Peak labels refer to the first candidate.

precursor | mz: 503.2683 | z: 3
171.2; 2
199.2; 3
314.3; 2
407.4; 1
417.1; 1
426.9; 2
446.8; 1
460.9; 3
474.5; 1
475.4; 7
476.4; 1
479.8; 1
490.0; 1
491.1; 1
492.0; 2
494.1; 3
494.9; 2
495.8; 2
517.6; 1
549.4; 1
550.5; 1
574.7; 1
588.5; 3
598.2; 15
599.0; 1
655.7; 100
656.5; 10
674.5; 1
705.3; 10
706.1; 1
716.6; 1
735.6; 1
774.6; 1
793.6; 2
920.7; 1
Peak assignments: [(460.9, "y8²⁺"), (588.5, "b5"), (705.3, "y12²⁺")]
Putative IDs:
1. VIPDYFPSIFGPR: 75%
2. none of these: 25%
Measured neutral mass: 1506.783 Da

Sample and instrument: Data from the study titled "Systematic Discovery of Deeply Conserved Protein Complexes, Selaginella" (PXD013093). Sample organism: Selaginella moellendorffii. Experimental condition: run type: fraction series; material: green tissue; extract: native protein extract, size exclusion chromatography; fraction: SEC fraction 26. Cleaved with trypsin. MS instrument: Orbitrap Fusion Lumos. Fragments were measured at unit resolution, so match them within 0.5 m/z.